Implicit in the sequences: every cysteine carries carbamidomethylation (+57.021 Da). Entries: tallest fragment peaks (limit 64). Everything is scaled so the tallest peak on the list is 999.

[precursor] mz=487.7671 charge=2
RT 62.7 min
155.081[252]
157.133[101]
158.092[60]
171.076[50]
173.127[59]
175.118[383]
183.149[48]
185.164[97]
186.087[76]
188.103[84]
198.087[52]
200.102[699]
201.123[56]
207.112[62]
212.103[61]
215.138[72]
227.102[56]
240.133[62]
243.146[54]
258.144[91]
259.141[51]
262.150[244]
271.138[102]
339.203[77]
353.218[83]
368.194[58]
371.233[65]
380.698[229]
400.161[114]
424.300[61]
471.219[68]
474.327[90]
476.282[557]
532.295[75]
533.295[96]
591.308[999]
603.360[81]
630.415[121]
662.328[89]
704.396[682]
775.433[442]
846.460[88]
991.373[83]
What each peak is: 158.092 (y1-NH3) | 173.127 (internal-SI-CO) | 175.118 (y1) | 200.102 (b3) | 201.123 (internal-SI) | 215.138 (internal-IT) | 243.146 (a4) | 259.141 (y2-NH3) | 271.138 (b4) | 371.233 (y3-H2O) | 476.282 (y4) | 591.308 (y5) | 704.396 (y6) | 775.433 (y7) | 846.460 (y8)
Top candidate: AGAALDSITR (prob. 99%)
PTMs: none | Molecular formula: C40H71N13O15 | Precursor mass error: +0.4 ppm | Bonds covered: 6 of 9 | Source protein: Methyl-accepting chemotaxis protein McpK (mcpK, Q9HUB1) | Taxon: Pseudomonas aeruginosa | Neutral mass: 973.520 Da

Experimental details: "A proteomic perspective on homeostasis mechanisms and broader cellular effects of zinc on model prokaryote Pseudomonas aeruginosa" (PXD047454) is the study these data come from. The sample analysed here came from Pseudomonas aeruginosa PAO1. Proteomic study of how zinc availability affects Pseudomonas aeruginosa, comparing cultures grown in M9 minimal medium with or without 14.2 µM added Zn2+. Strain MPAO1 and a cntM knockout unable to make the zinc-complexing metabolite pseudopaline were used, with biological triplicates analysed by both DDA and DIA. Sample conditions: material: cells; medium: M9 minimal medium; time: 16 h (mid-log phase). Protein cleavage by trypsin. Instrument = Q Exactive.